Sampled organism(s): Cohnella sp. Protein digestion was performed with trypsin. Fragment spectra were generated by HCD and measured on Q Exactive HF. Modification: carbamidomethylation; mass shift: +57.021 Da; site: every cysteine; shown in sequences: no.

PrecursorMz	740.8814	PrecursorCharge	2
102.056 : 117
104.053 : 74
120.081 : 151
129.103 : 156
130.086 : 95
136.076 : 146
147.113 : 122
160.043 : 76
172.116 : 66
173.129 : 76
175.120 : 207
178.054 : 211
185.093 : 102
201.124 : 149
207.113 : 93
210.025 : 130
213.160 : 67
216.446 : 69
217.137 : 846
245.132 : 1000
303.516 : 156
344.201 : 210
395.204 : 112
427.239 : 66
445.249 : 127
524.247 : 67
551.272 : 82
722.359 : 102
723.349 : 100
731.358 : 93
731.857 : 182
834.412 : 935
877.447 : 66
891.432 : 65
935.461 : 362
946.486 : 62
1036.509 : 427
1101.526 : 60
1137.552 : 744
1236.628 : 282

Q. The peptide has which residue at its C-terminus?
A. R (arginine).

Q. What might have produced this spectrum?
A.
1) MLVTTTPNVEGYR, 99%

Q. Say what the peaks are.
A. 102.056 Imm-E | 104.053 Imm-M | 136.076 Imm-Y | 173.129 int VT-CO | 175.120 y1 | 201.124 int VT | 213.160 int LV | 217.137 a2 | 245.132 b2 | 344.201 b3 | 395.204 y3 | 427.239 b4-H2O | 445.249 b4 | 524.247 y4 | 834.412 y7 | 935.461 y8 | 1036.509 y9 | 1137.552 y10 | 1236.628 y11

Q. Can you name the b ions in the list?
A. b2, b3 and b4.

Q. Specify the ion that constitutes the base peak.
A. m/z 245.132 = b2; the first 2 residues (ML), charge 1+.